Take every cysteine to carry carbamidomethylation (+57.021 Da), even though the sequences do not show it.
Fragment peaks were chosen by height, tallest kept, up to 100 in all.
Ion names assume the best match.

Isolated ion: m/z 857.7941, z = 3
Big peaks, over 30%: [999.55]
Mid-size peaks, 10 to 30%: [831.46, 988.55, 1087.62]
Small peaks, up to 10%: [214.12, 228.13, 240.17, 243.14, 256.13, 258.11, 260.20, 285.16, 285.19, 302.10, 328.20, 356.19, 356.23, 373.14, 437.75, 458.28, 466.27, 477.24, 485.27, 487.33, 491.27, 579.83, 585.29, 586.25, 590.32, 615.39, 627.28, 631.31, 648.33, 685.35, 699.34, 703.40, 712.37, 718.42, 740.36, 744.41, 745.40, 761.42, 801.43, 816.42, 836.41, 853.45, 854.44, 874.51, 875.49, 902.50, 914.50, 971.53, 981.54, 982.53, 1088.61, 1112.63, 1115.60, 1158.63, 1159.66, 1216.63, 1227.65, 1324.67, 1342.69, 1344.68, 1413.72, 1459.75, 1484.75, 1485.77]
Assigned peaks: 214.12 = int. GGV; 228.13 = int. NI; 243.14 = b4^2+; 256.13 = int. PAS; 258.11 = int. AAD; 260.20 = y2; 285.16 = int. GGVA; 285.19 = b2; 302.10 = int. ADD; 356.19 = int. GANI; 356.23 = b3; 373.14 = int. AADD; 437.75 = b7^2+; 466.27 = b8^2+; 477.24 = int. LAEY; 485.27 = b4; 487.33 = y4; 491.27 = y10-H2O^2+; 579.83 = b11^2+; 615.39 = y6; 631.31 = b5-NH3; 648.33 = b5; 744.41 = b6-NH3; 761.42 = b6; 831.46 = y8; 874.51 = b7; 902.50 = y9; 914.50 = b18^2+; 971.53 = b9-NH3; 981.54 = y10-H2O; 982.53 = y10-NH3; 988.55 = b9; 999.55 = y10; 1087.62 = b10; 1112.63 = y11; 1158.63 = b11; 1227.65 = y12; 1324.67 = y13-H2O; 1342.69 = y13; 1413.72 = y14; 1459.75 = b14; 1484.75 = y15
Proposed peptide: [+43.0058]-KLAEYLIGGVAADDLPASEGANILK (0.85)
Monoisotopic mass: 2570.3592 Da | Error: +0.5 ppm | Share of listed intensity explained: 84% | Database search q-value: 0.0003 | Taxon: Pseudomonas aeruginosa

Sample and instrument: Sample organism: Pseudomonas aeruginosa BWHPSA046. Sample conditions: strain: PAO1; material: total cell lysate; extract: streptavidin enrichment of desthiobiotin-clicked proteins. The sample was digested using trypsin. The data come from Q Exactive Plus. These are deconvoluted peaks, so an ion of higher charge, the precursor included, can appear at its 1+ m/z.